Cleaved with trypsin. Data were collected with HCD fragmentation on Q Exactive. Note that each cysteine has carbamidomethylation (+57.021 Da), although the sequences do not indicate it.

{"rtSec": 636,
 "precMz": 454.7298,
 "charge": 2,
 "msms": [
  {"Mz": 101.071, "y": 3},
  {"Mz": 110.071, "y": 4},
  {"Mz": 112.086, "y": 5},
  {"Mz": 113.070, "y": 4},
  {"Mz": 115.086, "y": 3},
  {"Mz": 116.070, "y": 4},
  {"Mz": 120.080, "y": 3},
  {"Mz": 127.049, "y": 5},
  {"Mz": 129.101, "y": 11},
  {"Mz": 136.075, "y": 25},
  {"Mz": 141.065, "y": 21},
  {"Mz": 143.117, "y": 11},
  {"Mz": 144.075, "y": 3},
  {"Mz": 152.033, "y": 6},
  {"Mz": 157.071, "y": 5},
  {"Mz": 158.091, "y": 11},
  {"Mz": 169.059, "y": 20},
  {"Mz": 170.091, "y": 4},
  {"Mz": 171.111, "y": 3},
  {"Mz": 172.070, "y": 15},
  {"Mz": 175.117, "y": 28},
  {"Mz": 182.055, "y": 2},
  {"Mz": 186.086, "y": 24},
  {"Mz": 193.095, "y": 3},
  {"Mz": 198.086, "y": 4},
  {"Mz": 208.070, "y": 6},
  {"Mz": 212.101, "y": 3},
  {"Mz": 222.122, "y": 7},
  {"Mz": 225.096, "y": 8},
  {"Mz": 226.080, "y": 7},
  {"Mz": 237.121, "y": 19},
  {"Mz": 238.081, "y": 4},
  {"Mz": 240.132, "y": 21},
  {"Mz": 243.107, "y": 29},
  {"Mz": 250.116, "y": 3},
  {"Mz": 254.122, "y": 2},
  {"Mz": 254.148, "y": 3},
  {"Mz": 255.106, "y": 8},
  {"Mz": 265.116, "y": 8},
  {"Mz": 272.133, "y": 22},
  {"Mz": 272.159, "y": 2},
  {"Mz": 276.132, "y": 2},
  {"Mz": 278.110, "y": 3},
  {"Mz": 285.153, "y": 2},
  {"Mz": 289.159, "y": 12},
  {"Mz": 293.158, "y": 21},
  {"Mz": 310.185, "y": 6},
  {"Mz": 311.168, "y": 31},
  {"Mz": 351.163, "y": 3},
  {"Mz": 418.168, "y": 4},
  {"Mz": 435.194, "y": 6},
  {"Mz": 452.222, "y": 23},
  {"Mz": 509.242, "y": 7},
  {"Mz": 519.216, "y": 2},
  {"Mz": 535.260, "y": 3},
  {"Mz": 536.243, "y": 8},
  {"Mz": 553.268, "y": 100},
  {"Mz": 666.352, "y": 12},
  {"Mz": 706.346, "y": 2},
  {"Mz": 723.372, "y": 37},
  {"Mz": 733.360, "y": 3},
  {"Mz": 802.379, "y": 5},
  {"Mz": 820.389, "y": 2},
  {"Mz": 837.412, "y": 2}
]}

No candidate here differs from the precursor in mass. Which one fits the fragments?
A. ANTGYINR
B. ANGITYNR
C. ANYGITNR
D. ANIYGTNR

ANGITYNR, labeled B. Totals of matched b and y ions: 5 for A, 9 for B, 5 for C and 5 for D.

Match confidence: confident
Fragment matches: 553.268 (y4), 723.372 (y6), 243.107 (b3), 175.117 (y1), 136.075 (imm(Y)), 186.086 (b2), 452.222 (y3), 272.133 (y2-NH3), 169.059 (b2-NH3), 237.121 (int. TY-CO), 172.070 (int. NG), 666.352 (y5), 289.159 (y2), 143.117 (int. GI-CO), 158.091 (a2), 225.096 (b3-H2O), 536.243 (y4-NH3), 265.116 (int. TY), 226.080 (b3-NH3), 435.194 (y3-NH3), 112.086 (imm(R-NH3)), 278.110 (int. YN), 250.116 (int. YN-CO), 535.260 (y4-H2O), 171.111 (int. GI), 144.075 (int. NG-CO), 254.148 (int. GIT-H2O), 272.159 (int. GIT), 837.412 (y7), 285.153 (int. NGI), 706.346 (y6-NH3), 820.389 (y7-NH3)